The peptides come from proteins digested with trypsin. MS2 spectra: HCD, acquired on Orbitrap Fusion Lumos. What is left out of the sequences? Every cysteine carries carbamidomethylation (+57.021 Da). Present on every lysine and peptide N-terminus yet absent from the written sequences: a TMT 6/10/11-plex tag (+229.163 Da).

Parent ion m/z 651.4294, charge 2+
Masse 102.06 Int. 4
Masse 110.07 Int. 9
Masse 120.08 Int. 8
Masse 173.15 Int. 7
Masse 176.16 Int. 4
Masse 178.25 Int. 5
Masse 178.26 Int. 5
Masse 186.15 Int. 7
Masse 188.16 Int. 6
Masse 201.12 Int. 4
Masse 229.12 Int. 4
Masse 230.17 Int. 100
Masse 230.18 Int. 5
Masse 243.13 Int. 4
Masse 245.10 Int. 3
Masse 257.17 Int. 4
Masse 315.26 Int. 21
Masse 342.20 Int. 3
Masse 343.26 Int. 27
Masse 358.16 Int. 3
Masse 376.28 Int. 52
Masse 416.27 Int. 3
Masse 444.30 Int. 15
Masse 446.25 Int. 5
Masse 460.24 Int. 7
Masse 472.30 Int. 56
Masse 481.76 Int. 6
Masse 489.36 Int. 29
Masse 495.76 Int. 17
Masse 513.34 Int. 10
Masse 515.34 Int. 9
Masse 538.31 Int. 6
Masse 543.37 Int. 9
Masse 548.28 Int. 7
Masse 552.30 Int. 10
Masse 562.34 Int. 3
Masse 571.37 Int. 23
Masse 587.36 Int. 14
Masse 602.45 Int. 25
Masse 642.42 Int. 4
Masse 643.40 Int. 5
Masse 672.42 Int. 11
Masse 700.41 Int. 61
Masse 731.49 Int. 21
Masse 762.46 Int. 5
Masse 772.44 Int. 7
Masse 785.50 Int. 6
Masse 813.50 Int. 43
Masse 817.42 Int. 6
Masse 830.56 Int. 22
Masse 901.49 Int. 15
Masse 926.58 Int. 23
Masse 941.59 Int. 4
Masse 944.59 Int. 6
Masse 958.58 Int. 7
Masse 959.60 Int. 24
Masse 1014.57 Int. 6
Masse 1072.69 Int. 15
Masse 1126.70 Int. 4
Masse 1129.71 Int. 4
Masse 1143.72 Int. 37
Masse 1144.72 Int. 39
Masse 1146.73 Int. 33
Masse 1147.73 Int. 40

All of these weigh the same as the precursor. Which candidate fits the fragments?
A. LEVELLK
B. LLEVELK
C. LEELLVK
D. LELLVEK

The answer is LEVELLK, option A.

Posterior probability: 99%
Assigned peaks: 376.28 (y1+); 489.36 (y2+); 602.45 (y3+); 731.49 (y4+); 830.56 (y5+); 959.60 (y6+); 343.26 (b1+); 472.30 (b2+); 571.37 (b3+); 700.41 (b4+); 813.50 (b5+); 926.58 (b6+); 941.59 (y6-H2O+); 315.26 (a1+); 444.30 (a2+); 543.37 (a3+); 672.42 (a4+); 785.50 (a5+); 642.42 (parent-H2O++); 201.12 (internal EV-CO); 229.12 (internal EV); 243.13 (internal EL); 342.20 (internal VEL); 358.16 (internal EVE); 102.06 (E immonium); 230.17 (tag ion)